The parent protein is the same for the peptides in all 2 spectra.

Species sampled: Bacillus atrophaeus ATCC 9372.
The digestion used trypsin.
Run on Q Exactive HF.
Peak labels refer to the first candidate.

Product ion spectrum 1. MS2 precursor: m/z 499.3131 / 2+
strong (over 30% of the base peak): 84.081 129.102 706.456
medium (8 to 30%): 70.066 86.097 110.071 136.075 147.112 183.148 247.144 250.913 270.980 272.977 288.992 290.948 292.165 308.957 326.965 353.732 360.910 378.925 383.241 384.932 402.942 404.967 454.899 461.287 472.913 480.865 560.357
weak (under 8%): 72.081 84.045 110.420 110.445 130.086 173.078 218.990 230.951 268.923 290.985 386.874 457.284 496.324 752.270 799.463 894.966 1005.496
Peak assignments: 129.102: y1-H2O | 84.081: immonium K-NH3 | 706.456: y6 | 136.075: immonium Y | 461.287: PLIH internal | 110.071: immonium H | 353.732: y6^2 | 86.097: immonium L/I | 560.357: PLIHV internal | 292.165: b2 | 70.066: immonium P | 383.241: y3 | 147.112: y1 | 496.324: y4 | 130.086: y1-NH3 | 72.081: immonium V
Match: KYPLIHVK, 0.99

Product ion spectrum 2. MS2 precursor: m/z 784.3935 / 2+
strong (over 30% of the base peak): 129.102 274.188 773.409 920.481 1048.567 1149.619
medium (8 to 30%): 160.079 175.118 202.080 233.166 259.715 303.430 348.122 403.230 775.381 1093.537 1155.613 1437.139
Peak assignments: 920.481: y7 | 1048.567: y8 | 773.409: y6 | 274.188: y2 | 1149.619: y9 | 175.118: y1 | 775.381: precursor-H2O^2 | 348.122: b3 | 403.230: y3
Match: MTDATKFEQIEVR, 0.99

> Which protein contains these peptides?
NAD kinase (ppnK, A0ABM5M019).

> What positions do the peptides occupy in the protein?
MTDATKFEQIEVR (93-105), KYPLIHVK (106-113).

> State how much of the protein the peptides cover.
They cover 8% of the protein, 21 of its 267 residues.